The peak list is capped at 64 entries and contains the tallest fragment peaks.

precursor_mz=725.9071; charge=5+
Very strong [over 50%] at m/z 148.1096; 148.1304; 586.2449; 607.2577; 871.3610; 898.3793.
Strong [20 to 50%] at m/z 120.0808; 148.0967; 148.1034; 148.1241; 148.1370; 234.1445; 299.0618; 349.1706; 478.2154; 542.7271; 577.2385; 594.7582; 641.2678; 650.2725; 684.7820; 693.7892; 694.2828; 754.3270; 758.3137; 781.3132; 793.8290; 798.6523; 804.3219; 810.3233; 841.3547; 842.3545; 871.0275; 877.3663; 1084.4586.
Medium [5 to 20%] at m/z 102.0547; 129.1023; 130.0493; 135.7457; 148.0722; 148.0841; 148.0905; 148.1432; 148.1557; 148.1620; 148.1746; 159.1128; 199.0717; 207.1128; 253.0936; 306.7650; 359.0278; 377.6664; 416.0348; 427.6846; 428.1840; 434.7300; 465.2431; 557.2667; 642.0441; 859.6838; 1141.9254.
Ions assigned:
234.1445: y2 +SK
349.1706: y3 +D
478.2154: y4 +E
607.2577: y5 +E
754.3270: y6 +F
377.6664: y6^2+
841.3547: y7 +S
898.3793: y8 +G
557.2667: b5
427.6846: b7^2+ +HC(+57.02)
1084.4586: b9 +TE
542.7271: b9^2+
586.2449: b10^2+ +S
650.2725: b11^2+ +Q
693.7892: b12^2+ +S
758.3137: b13^2+ +E
793.8290: b14^2+ +A
781.3132: b21^3+
810.3233: b22^3+ +S
129.1023: y1-H2O
577.2385: b10-H2O^2+
641.2678: b11-H2O^2+
684.7820: b12-H2O^2+
253.0936: internal-HD
102.0547: E immonium
120.0808: F immonium
428.1840: b7^2+ isotope
842.3545: y7 isotope
Call: GDRDLHC(+57.02)TESQSEASTEEGHDSLSVGSFEEDSK
Confidence in the match: 99%
Mods: carbamidomethylation on C7 | Calculated monoisotopic mass: 3624.5030 Da | Mass error: -1.1 ppm | From protein: E3 ubiquitin-protein ligase HECTD1 (HECTD1, Q9ULT8) | Protein positions: 2292-2324 | Taxon: Homo sapiens

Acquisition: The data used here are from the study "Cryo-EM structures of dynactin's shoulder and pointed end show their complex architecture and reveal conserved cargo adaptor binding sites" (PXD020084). Sample species: Homo sapiens. Conditions of this sample: run type: fraction series; material: purified dynactin complex from brain; treatment: BS3 crosslinking; dose: 1.5 mM BS3; time: 2 hours crosslinking at 4 °C; extract: peptide size exclusion crosslink enrichment; fraction: SEC fraction 9. The peptides come from proteins digested with trypsin. MS used: Orbitrap Fusion Lumos.